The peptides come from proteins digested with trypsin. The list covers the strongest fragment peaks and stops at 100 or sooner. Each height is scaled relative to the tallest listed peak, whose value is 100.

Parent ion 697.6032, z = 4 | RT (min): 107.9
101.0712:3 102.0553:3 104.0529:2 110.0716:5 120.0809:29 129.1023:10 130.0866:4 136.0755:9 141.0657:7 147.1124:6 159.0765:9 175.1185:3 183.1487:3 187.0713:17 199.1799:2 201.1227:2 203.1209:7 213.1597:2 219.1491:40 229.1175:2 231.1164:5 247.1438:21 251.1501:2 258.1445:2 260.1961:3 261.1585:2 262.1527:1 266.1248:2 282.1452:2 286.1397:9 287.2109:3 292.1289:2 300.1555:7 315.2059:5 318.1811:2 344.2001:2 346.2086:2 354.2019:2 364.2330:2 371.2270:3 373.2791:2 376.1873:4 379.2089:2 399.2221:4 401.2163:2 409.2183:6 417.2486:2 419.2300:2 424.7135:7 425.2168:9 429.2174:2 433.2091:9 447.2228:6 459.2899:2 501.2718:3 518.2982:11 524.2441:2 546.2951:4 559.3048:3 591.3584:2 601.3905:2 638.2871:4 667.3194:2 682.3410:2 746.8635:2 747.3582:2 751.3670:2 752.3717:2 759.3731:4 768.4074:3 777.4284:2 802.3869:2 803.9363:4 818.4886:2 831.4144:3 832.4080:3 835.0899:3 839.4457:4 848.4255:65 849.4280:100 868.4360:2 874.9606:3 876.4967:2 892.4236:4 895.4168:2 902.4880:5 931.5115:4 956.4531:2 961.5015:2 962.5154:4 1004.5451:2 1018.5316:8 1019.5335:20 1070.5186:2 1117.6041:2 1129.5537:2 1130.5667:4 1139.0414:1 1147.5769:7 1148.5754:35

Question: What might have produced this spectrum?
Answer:
- GEVLIHQVQYQEMDSKADDLDLLK (prob. 99%)

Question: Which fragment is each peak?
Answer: 147.1124 (y1), 260.1961 (y2), 373.2791 (y3), 601.3905 (y5), 902.4880 (y8), 344.2001 (y9^3), 1117.6041 (y10), 559.3048 (y10^2), 682.3410 (y12^2), 746.8635 (y13^2), 892.4236 (y15^2), 956.4531 (y16^2), 759.3731 (y19^3), 187.0713 (b2), 286.1397 (b3), 399.2221 (b4), 777.4284 (b7), 876.4967 (b8), 1004.5451 (b9), 129.1023 (y1-H2O), 130.0866 (y1-NH3), 802.3869 (y14-NH3^2), 1129.5537 (y19-H2O^2), 159.0765 (a2), 258.1445 (a3), 371.2270 (a4), 101.0712 (imm Q), 102.0553 (imm E), 104.0529 (imm M), 110.0716 (imm H), 136.0755 (imm Y)

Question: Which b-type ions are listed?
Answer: b2, b3, b4, b7, b8 and b9.

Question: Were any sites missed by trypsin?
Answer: Missed sites: 1, after K16.

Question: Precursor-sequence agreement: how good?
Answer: The error is +1.4 ppm, given a calculated m/z of 697.6022.

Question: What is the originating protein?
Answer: Scavenger receptor cysteine-rich type 1 protein M130 (Cd163, Q2VLH6), residues 1082 to 1105.